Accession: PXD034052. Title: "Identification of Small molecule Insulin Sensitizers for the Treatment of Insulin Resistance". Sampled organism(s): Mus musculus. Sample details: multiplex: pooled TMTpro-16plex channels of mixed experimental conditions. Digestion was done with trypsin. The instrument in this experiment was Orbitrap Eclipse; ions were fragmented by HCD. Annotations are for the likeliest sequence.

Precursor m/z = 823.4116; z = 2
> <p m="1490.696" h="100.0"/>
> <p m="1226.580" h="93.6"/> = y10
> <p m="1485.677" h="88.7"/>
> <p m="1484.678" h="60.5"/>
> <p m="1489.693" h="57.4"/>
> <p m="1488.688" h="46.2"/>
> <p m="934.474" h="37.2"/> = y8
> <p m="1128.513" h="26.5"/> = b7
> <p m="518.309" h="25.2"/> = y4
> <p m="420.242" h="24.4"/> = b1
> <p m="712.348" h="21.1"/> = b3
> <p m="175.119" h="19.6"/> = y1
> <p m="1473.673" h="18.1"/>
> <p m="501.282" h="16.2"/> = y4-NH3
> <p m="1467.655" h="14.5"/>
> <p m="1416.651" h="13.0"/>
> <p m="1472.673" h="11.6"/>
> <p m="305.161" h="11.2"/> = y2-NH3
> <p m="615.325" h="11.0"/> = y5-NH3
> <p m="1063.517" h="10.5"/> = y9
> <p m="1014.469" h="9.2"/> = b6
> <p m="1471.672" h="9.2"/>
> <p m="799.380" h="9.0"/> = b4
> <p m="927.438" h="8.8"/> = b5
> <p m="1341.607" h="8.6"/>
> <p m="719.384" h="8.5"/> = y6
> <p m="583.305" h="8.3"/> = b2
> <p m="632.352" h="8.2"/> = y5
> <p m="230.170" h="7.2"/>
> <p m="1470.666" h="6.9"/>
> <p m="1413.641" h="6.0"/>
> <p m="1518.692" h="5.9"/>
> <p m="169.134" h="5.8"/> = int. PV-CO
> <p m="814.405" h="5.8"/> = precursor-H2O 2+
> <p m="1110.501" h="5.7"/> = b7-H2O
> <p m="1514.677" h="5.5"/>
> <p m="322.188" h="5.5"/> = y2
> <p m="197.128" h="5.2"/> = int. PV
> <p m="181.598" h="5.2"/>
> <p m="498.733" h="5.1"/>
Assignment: [TMTpro]-DYESQSNPVFR
Assignment confidence: very high
Competing matches: none in contention
Mods: a TMTpro tag on the N-terminus
Molecular formula: C66[13C]7H109N17[15N]2O24
Theoretical neutral mass: 1644.8068 Da
Precursor mass error: +1.1 ppm
Share of listed intensity explained: 45%
Bonds covered: 9 of 10
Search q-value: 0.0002
Precursor neutral mass: 1644.809 Da